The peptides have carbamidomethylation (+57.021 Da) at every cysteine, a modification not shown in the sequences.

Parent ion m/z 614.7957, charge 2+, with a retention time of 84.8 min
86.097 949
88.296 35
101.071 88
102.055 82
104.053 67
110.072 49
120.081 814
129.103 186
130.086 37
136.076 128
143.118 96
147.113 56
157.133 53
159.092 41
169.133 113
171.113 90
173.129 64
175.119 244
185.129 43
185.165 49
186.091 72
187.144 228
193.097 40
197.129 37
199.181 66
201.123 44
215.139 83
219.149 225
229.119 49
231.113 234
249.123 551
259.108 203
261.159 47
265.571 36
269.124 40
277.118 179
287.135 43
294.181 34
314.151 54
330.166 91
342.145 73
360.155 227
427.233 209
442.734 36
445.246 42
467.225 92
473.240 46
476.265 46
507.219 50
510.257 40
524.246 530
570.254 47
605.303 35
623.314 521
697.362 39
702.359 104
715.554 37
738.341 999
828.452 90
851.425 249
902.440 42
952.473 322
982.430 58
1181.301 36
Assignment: EFTIDVGYER
Reliability: high
Molecular formula: C55H81N13O19
Theoretical neutral mass: 1227.5772 Da
Precursor mass error: -0.3 ppm
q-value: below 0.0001
Neutral mass: 1227.577 Da
Order taken from the database: E1-F2, Y8-E9
Labelled peaks:
  175.119 y1
  467.225 y3
  524.246 y4
  623.314 y5
  738.341 y6
  851.425 y7
  952.473 y8
  277.118 b2
  287.135 y2-NH3
  507.219 y4-NH3
  605.303 y5-H2O
  259.108 b2-H2O
  360.155 b3-H2O
  473.240 b4-H2O
  102.055 a1
  249.123 a2
  187.144 internal TI-CO
  197.129 internal TI-H2O
  201.123 internal ID-CO
  215.139 internal TI
  229.119 internal ID
  330.166 internal TID
  86.097 imm(L/I)
  120.081 imm(F)
  136.076 imm(Y)

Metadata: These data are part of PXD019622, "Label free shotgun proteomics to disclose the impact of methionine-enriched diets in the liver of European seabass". The biological source of the sample is Dicentrarchus labrax. Experimental condition: material: liver; time: 85 days of feeding. Protease: trypsin. The measurements were made on Q Exactive.